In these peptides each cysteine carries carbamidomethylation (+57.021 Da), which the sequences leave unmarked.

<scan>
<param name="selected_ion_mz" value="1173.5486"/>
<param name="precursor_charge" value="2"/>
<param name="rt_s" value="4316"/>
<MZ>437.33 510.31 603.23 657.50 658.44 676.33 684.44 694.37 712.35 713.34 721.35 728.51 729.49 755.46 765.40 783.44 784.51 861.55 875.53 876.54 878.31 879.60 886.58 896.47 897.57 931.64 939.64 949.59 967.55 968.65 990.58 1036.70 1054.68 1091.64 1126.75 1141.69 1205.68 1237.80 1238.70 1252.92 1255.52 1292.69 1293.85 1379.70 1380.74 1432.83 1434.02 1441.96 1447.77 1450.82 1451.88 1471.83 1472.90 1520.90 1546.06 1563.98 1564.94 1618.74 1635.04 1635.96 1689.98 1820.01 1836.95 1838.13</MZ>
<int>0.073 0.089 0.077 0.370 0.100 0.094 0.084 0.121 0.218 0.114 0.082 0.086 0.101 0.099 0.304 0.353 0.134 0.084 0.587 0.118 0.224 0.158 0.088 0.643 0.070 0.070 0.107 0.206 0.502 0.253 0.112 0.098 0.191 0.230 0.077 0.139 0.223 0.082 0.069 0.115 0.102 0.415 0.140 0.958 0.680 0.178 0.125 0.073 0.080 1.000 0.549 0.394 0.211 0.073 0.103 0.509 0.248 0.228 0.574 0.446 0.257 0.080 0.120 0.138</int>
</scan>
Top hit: GTSVDDHALASSNTDFAFSLYK
Confidence: confident
Mods: none | Elemental formula: C103H152N26O37 | Mass error: +0.6 ppm | Matched intensity: 88% | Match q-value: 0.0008 | Measured neutral mass: 2345.083 Da
Labelled peaks: 510.31 (y4), 657.50 (y5), 658.44 (y5 13C), 684.44 (a7), 694.37 (b7-18), 712.35 (b7), 713.34 (b7 13C), 728.51 (y6), 755.46 (a8), 765.40 (b8-18), 783.44 (b8), 784.51 (b8 13C), 875.53 (y7), 876.54 (y7 13C), 886.58 (y16^2), 896.47 (b9), 897.57 (b9 13C), 939.64 (a10), 949.59 (b10-18), 967.55 (b10), 968.65 (b10 13C), 990.58 (y8), 1054.68 (b11), 1091.64 (y9), 1141.69 (b12), 1205.68 (y10), 1255.52 (b13), 1292.69 (y11), 1293.85 (y11 13C), 1379.70 (y12), 1380.74 (y12 13C), 1432.83 (y13-18), 1434.02 (y13-18 13C), 1450.82 (y13), 1451.88 (y13 13C), 1471.83 (b15), 1472.90 (b15 13C), 1563.98 (y14), 1564.94 (y14 13C), 1618.74 (b16), 1635.04 (y15), 1635.96 (y15 13C), 1689.98 (b17), 1820.01 (b18-17), 1836.95 (b18), 1838.13 (b18 13C)

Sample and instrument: Sample source (organism): Ovis aries. Protein cleavage by trypsin. Instrument of acquisition: LTQ Orbitrap Velos. The fragment scans are low resolution (about ±0.5 m/z).